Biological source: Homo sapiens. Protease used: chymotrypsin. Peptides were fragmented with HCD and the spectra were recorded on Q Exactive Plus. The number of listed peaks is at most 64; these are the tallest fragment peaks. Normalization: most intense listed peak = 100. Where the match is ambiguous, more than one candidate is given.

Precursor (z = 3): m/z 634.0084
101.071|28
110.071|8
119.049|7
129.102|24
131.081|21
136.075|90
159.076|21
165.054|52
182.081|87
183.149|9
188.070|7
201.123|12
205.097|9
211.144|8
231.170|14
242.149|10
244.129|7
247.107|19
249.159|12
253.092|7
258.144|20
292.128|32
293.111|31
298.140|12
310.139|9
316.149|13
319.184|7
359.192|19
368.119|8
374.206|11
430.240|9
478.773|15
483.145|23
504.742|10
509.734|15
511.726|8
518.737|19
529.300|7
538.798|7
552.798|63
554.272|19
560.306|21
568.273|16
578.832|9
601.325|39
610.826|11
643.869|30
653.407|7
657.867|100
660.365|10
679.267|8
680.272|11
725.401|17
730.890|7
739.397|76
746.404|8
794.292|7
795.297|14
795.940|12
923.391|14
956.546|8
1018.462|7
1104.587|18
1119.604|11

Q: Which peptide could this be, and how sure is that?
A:
1) SAVTPHLRNQPIYIQY 99%

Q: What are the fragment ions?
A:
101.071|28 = imm Q
110.071|8 = imm H
119.049|7 = n/a
129.102|24 = n/a
131.081|21 = a2
136.075|90 = imm Y
159.076|21 = b2
165.054|52 = n/a
182.081|87 = y1
183.149|9 = internal PI-CO
188.070|7 = n/a
201.123|12 = internal VT
205.097|9 = n/a
211.144|8 = internal PI
231.170|14 = n/a
242.149|10 = internal IQ
244.129|7 = n/a
247.107|19 = n/a
249.159|12 = n/a
253.092|7 = n/a
258.144|20 = b3
292.128|32 = y2-H2O
293.111|31 = y2-NH3
298.140|12 = n/a
310.139|9 = y2
316.149|13 = n/a
319.184|7 = n/a
359.192|19 = b4
368.119|8 = n/a
374.206|11 = internal PIY
430.240|9 = n/a
478.773|15 = n/a
483.145|23 = n/a
504.742|10 = n/a
509.734|15 = n/a
511.726|8 = n/a
518.737|19 = n/a
529.300|7 = n/a
538.798|7 = n/a
552.798|63 = b10 2+
554.272|19 = n/a
560.306|21 = n/a
568.273|16 = y4-H2O
578.832|9 = n/a
601.325|39 = b11 2+
610.826|11 = n/a
643.869|30 = n/a
653.407|7 = n/a
657.867|100 = b12 2+
660.365|10 = n/a
679.267|8 = n/a
680.272|11 = n/a
725.401|17 = n/a
730.890|7 = b13-NH3 2+
739.397|76 = b13 2+
746.404|8 = internal PHLRNQ
794.292|7 = n/a
795.297|14 = n/a
795.940|12 = b14 2+
923.391|14 = n/a
956.546|8 = n/a
1018.462|7 = n/a
1104.587|18 = b10
1119.604|11 = n/a
Likely interfering peptide: DDHDPVDKIVL, 2+, precursor 633.32. Ions: 231.17 = y2, 368.12 = b3, 483.15 = b4, 679.27 = b6, 794.29 = b7